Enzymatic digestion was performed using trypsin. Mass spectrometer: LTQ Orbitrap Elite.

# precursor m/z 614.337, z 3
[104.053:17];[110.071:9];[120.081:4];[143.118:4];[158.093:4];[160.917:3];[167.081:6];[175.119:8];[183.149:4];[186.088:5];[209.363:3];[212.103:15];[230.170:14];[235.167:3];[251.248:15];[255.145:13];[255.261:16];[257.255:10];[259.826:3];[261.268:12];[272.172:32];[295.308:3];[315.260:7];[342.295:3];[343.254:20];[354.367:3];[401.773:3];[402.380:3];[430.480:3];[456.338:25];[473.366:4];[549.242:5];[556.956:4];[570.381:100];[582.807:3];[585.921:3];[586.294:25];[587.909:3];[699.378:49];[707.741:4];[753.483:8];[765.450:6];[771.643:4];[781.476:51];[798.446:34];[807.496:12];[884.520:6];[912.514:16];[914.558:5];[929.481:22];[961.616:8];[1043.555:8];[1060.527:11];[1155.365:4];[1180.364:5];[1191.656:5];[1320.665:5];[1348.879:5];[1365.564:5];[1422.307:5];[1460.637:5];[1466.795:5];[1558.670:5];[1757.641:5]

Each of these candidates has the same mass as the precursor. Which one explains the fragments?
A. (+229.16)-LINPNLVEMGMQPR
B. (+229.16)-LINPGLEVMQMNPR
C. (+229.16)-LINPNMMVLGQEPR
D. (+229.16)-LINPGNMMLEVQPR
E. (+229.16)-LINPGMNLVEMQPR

Best fit: C
Counting the matched b and y ions gives 7 for A, 5 for B, 13 for C, 5 for D and 5 for E.

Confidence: 0.99
Explained peaks: immonium M (104.053) | y1-NH3 (158.093) | y1 (175.119) | int GQ (186.088) | int NP (212.103) | cleaved tag (230.170) | y2-NH3 (255.145) | y2 (272.172) | a1 (315.260) | b1 (343.254) | b2 (456.338) | b3 (570.381) | y5 (586.294) | y6 (699.378) | a5 (753.483) | b5 (781.476) | y7 (798.446) | a6 (884.520) | b6 (912.514) | y8 (929.481) | b7 (1043.555) | y9 (1060.527)